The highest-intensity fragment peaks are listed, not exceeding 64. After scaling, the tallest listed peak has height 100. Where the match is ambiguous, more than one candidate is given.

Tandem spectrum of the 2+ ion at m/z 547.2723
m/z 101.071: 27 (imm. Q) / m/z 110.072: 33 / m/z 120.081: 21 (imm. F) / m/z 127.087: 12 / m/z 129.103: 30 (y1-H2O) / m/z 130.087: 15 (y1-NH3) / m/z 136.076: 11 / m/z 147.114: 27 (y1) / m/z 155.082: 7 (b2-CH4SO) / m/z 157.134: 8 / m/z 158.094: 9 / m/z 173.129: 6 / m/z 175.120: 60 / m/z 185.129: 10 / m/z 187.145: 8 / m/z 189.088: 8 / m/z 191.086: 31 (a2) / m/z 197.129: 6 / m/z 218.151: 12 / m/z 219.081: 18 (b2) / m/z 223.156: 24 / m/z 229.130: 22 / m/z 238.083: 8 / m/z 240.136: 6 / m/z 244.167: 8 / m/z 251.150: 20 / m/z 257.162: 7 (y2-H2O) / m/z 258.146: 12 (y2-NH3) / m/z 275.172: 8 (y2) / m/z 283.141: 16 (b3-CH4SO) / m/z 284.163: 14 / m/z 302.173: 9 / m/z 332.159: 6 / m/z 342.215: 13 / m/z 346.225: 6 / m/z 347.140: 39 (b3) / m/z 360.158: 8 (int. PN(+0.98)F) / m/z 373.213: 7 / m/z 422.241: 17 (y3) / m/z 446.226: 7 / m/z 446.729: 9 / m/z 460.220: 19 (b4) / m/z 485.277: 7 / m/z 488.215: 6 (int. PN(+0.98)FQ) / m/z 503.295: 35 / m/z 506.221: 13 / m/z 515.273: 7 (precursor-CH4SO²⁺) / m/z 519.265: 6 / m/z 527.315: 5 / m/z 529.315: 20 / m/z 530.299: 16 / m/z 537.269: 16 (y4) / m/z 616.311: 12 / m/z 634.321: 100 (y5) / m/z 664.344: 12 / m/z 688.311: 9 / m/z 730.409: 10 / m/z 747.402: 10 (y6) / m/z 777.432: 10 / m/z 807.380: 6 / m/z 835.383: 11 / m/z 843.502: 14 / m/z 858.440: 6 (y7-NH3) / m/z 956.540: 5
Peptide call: M(+15.99)AQIPN(+0.98)FQK, probability 0.99
Molecular formula: C48H76N12O15S
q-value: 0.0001
From protein: Rotenone-insensitive NADH-ubiquinone oxidoreductase, mitochondrial (NDI1, P32340)
Protein positions: 410-418
Protein's organism: Saccharomyces cerevisiae
Precursor neutral mass: 1092.530 Da

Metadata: The sample was prepared from Saccharomyces cerevisiae. Experimental condition: material: mitochondria; genotype: fmp40 deletion; method: Orbitrap Exploris 480, DDA positive mode. Enzyme used for proteolysis: trypsin. The peptide ions were fragmented by HCD.